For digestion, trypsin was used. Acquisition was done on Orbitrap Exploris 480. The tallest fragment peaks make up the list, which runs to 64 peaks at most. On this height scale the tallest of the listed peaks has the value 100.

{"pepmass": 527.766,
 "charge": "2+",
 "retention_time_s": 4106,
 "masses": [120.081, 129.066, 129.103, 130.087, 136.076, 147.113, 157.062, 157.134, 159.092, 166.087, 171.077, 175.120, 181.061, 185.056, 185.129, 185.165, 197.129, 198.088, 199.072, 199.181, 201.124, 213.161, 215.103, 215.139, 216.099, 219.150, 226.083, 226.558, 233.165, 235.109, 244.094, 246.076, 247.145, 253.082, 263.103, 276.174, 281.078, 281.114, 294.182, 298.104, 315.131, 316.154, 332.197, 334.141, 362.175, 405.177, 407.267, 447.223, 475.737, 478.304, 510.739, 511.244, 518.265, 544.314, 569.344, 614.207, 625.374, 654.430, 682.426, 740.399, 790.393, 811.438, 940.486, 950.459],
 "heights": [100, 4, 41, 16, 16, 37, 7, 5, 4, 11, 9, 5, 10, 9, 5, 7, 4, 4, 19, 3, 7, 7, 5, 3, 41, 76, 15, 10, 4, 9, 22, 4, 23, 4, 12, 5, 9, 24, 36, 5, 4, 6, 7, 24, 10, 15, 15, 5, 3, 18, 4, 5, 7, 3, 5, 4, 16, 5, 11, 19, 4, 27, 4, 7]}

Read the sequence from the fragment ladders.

Precursor record: m/z 527.766 | charge 2+ | neutral mass 1053.517 Da.

The y series goes from the C-terminus, and its starting value is water plus a proton (19.018):
y1 147.113: +128.095 = K
y2 294.182: +147.069 = F
y3 407.267: +113.085 = L/I
y4 478.304: +71.037 = A
y5 625.374: +147.070 = F
y6 740.399: +115.025 = D
y7 811.438: +71.039 = A
y8 940.486: +129.048 = E
Gap from the last y ion to MH+: 114.04 = N

b-ion ladder, read starting at the N-terminus, from a single proton (1.007):
b2 244.094: +243.087 = a gap that fits D + Q, or E + N, or G + W (order open)
b3 315.131: +71.037 = A

matched_peptide = NEADFALFK; calculated_mass = 1053.513 Da. The steps do not tell L from I, so the letters chosen there are not shown by the ladders.

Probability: 0.99
Matched peaks: imm. F 120.081, y1-H2O 129.103, y1-NH3 130.087, y1 147.113, int. AL-CO 157.134, int. AL 185.129, a2 216.099, b2-H2O 226.083, int. DF-CO 235.109, b2 244.094, int. DF 263.103, y2-H2O 276.174, y2 294.182, b3-NH3 298.104, b3 315.131, int. FAL 332.197, int. ADF 334.141, int. ADFA 405.177, y3 407.267, int. DFAL 447.223, y4 478.304, y5 625.374, y6 740.399, y7 811.438, y8 940.486